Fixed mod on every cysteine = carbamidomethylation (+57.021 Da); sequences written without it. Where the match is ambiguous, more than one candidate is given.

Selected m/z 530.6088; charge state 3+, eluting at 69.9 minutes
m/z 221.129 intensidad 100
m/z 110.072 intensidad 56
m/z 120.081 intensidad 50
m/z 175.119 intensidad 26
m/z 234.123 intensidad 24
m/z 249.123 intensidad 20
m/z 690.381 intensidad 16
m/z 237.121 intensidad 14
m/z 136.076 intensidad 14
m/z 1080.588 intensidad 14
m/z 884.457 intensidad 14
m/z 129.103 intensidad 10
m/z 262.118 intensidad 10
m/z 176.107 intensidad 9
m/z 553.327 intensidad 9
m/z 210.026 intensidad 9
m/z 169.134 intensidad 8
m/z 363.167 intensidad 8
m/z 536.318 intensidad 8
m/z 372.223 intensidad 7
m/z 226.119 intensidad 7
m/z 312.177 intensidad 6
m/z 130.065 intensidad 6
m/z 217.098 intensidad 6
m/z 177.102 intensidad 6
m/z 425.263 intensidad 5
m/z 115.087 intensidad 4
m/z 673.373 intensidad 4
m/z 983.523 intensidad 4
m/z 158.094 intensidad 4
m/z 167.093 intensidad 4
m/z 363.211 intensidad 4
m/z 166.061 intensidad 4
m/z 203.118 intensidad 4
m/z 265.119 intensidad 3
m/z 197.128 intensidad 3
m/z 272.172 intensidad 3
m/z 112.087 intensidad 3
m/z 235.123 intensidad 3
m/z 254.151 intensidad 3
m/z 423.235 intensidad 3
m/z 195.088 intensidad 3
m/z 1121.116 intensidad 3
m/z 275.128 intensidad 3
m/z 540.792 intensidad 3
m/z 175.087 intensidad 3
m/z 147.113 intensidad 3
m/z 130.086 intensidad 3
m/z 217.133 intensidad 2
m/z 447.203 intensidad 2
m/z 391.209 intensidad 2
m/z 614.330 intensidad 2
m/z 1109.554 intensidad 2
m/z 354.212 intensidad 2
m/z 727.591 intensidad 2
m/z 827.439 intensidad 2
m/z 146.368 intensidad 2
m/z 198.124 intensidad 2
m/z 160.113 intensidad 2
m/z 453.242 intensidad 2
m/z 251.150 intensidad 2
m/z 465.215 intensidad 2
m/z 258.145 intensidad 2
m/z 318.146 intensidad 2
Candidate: TFNFPVGHHQLHR
How sure: 0.99
Molecular formula: C73H104N24O17 | Intensity explained: 71% | From protein: LIM zinc-binding domain-containing protein (LtaPh_1911800, A0A640KE94) | Protein's organism: Leishmania tarentolae
Matched peaks: 175.12 y1, 312.18 y2, 425.26 y3, 553.33 y4, 690.38 y5, 827.44 y6, 884.46 y7, 983.52 y8, 1080.59 y9, 540.79 y9++, 614.33 y10++, 249.12 b2, 363.17 b3, 158.09 y1-NH3, 221.13 a2, 167.09 GH-CO internal, 169.13 PV-CO internal, 195.09 GH internal, 197.13 PV internal, 234.12 FN-CO internal, 251.15 LH internal, 254.15 PVG internal, 262.12 FN internal, 275.13 HH internal, 391.21 PVGH internal, 110.07 immonium H, 112.09 immonium R-NH3, 120.08 immonium F

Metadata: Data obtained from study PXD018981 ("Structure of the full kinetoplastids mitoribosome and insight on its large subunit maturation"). Organisms in this study: Leishmania tarentolae and Trypanosoma cruzi cruzi. Digestion: trypsin. Run on Q Exactive, fragmented with HCD.